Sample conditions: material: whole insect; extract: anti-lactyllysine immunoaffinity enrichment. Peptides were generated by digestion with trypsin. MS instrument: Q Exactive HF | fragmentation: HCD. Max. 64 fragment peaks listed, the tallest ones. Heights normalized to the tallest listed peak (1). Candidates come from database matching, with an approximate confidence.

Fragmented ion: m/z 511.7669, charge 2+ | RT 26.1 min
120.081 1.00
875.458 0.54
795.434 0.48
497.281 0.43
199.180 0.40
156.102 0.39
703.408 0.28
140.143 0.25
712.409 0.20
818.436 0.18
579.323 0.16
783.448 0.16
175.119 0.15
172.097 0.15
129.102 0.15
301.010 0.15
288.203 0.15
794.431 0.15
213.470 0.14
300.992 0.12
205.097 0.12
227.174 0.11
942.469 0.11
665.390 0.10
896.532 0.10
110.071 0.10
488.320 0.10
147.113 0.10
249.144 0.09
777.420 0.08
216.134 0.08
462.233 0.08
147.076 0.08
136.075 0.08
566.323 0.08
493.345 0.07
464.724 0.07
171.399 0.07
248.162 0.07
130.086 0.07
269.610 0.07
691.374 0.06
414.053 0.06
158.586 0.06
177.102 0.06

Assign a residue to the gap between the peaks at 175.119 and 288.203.
With a residue mass of 113.084, leucine or isoleucine (L/I) matches the gap of 113.084.

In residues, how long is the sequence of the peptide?
It has 8 residues.

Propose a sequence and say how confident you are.
FGDSQK[+72.0211]LR (0.90)

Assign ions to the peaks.
120.081 = imm F, 875.458 = y7, 703.408 = y5, 818.436 = y6, 175.119 = y1, 288.203 = y2, 205.097 = b2, 488.320 = y3, 177.102 = a2

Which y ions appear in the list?
y1, y2, y3, y5, y6 and y7.

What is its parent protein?
Dystonin isoform X1 (LOC113206569, A0A9C6U306, Frankliniella occidentalis), residues 4865 to 4872; number of other genes with the same peptide: 1.

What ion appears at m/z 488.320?
m/z 488.320 represents y3, namely the last 3 residues (KLR), charge 1+.

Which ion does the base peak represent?
The peak at m/z 120.081 is the ion imm F, which here means the immonium ion of phenylalanine.